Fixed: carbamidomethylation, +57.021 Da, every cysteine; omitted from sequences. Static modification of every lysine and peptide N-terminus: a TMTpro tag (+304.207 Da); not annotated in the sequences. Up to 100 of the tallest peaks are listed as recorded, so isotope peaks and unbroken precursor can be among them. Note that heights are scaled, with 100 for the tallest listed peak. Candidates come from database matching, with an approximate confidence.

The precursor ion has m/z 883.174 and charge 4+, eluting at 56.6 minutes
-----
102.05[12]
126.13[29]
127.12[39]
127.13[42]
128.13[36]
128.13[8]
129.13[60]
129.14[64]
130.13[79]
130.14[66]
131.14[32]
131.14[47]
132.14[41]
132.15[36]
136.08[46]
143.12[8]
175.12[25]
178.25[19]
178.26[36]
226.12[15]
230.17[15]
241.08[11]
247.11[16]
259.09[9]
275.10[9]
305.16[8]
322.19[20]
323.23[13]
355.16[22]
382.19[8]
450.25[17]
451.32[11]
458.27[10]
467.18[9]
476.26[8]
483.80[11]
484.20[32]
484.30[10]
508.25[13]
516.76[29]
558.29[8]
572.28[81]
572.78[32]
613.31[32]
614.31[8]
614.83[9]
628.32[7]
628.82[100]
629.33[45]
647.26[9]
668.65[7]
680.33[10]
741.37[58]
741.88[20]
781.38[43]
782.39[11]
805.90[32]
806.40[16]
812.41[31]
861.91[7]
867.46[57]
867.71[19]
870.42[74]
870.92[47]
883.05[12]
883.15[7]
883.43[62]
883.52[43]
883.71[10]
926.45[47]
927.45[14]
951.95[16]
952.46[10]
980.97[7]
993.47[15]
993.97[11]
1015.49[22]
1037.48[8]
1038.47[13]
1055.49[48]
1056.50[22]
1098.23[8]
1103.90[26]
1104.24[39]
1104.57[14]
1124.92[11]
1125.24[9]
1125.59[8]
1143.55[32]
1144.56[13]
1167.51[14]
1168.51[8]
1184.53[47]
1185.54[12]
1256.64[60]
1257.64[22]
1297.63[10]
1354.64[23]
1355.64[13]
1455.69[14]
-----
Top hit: CNTTPHQIPQEEYTATGLEENAQYQFR (confidence 99%)
Theoretical neutral mass: 3528.6541 Da
Protein: Titin (Ttn, A2ASS6)
Protein's organism: Mus musculus
Observed mass: 3528.667 Da
Residues the ladder does not order: C1-T3, P5-H6, P9-E11, T14-A15
Fragment matches:
102.05,Imm-E
126.13,reporter ion
127.12,reporter ion
127.13,reporter ion
128.13,reporter ion
128.13,reporter ion
129.13,reporter ion
129.14,reporter ion
130.13,reporter ion
130.14,reporter ion
131.14,reporter ion
131.14,reporter ion
132.14,reporter ion
132.15,reporter ion
136.08,Imm-Y
175.12,y1
226.12,internal PQ
241.08,internal EE-H2O
259.09,internal EE
305.16,y2-NH3
322.19,y2
355.16,internal PQE
450.25,y3
476.26,internal PHQI
484.20,internal PQEE
508.25,b6++
572.28,b7++
572.78,b7++ 13C
613.31,y4
614.31,y4 13C
628.82,b8++
629.33,b8++ 13C
647.26,internal PQEEY
680.33,b3
741.37,y5
781.38,b4
782.39,b4 13C
805.90,b11++
806.40,b11++ 13C
812.41,y6
861.91,b12-NH3++
870.42,b12++
870.92,b12++ 13C
926.45,y7
927.45,y7 13C
951.95,b13++
952.46,b13++ 13C
993.47,b14-H2O++
993.97,b14-H2O++ 13C
1015.49,b6
1037.48,y8-H2O
1038.47,y8-NH3
1055.49,y8
1056.50,y8 13C
1143.55,b7
1144.56,b7 13C
1167.51,y9-NH3
1168.51,y9-NH3 13C
1184.53,y9
1185.54,y9 13C
1256.64,b8
1257.64,b8 13C
1297.63,y10
1354.64,y11
1355.64,y11 13C
1455.69,y12

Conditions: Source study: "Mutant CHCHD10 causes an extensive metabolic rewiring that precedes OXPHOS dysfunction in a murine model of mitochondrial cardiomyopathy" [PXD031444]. Sample origin: Mus musculus. Experimental condition: material: heart. Proteins were subjected to digestion with trypsin. Note that the data were acquired on Orbitrap Fusion Lumos with HCD fragmentation.